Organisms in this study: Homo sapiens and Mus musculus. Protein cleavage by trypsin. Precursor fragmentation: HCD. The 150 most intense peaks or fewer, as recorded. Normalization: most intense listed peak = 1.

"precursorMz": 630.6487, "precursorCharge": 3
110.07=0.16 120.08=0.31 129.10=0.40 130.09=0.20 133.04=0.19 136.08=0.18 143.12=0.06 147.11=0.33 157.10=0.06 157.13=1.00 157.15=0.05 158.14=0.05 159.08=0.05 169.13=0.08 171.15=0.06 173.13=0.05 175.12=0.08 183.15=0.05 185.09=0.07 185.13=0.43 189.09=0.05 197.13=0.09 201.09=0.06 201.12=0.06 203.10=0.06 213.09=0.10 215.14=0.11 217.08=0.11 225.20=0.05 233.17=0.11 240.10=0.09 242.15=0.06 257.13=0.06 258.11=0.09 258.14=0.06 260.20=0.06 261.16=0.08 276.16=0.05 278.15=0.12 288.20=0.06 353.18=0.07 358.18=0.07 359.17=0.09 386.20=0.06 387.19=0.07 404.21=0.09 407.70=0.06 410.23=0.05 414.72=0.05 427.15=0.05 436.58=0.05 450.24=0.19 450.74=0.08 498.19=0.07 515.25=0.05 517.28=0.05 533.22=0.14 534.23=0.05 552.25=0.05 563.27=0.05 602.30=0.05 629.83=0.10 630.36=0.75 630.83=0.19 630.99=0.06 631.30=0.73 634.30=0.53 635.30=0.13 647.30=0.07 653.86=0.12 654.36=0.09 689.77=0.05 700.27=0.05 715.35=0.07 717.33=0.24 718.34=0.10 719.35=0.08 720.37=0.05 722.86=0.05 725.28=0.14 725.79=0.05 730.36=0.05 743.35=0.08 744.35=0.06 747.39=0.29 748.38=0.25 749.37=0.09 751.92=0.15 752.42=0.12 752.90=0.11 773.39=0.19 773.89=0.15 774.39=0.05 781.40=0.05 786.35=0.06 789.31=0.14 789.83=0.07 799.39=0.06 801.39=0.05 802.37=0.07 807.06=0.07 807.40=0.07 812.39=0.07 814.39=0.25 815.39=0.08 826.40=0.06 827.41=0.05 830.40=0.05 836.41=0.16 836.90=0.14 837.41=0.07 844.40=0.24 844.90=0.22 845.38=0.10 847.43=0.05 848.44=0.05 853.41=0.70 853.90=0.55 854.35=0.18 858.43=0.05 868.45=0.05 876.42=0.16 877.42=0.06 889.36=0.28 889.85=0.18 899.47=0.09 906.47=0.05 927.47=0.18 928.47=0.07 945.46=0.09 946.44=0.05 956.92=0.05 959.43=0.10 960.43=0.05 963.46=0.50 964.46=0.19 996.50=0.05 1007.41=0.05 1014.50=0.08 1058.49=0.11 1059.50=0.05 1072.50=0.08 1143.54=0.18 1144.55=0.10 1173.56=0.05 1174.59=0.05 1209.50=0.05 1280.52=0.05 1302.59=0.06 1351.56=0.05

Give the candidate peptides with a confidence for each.
#1 ALC(cam)TRDPLSEITEQEK (99%)

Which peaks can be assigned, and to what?
129.10: y1-H2O
130.09: y1-NH3
133.04: imm. C(cam)
147.11: y1
157.13: a2
158.14: a2 iso1
173.13: internal LS-CO
185.09: internal DP-CO
185.13: b2
189.09: internal SE-CO
197.13: internal IT-H2O
201.12: internal LS
213.09: internal DP
215.14: internal IT
217.08: internal SE
240.10: internal EQ-H2O
258.11: internal EQ
258.14: y2-H2O
276.16: y2
359.17: b6^2
386.20: y3-H2O
387.19: y3-NH3
404.21: y3
407.70: b7^2
515.25: y4-H2O
563.27: b10-H2O^2
602.30: b5
634.30: y5
635.30: y5 iso1
717.33: b6
718.34: b6 iso1
719.35: b6 iso2
722.86: y12^2
730.36: y6-NH3
747.39: y6
773.39: y13^2
773.89: y13^2 iso1
774.39: y13^2 iso2
814.39: b7
815.39: b7 iso1
844.40: y14-H2O^2
844.90: y14-H2O^2 iso1
853.41: y14^2
858.43: y7-H2O
876.42: y7
877.42: y7 iso1
899.47: a8
927.47: b8
928.47: b8 iso1
945.46: y8-H2O
963.46: y8
964.46: y8 iso1
1014.50: b9
1143.54: b10
1144.55: b10 iso1

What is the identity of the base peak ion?
For m/z 157.13, the assignment is a2: the first 2 residues (AL), charge 1+, minus CO.

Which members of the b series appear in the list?
b2, b5, b6, b7, b8, b9 and b10.